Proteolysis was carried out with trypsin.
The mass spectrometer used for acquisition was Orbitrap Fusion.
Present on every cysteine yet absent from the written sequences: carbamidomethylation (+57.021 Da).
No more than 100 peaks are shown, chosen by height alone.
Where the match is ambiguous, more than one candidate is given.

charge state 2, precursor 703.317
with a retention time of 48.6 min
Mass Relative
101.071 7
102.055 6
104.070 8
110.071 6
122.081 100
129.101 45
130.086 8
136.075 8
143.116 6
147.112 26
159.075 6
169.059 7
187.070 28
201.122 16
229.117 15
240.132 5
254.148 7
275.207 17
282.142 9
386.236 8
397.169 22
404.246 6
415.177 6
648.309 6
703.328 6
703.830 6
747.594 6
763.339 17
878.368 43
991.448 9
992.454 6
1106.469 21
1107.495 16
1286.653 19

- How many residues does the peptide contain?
  It has 12 residues.

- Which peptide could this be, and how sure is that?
  EGLDIDDEDEKK 99%

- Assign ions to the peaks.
  a1 102.055
y1-H2O 129.101
y1-NH3 130.086
y1 147.112
a2 159.075
b2-H2O 169.059
b2 187.070
internal LD-CO 201.122
internal LD 229.117
y2 275.207
b3-H2O 282.142
y3-H2O 386.236
b4-H2O 397.169
y3 404.246
b4 415.177
y5 648.309
y6 763.339
y7 878.368
y8 991.448
y8 isotope 992.454
y9 1106.469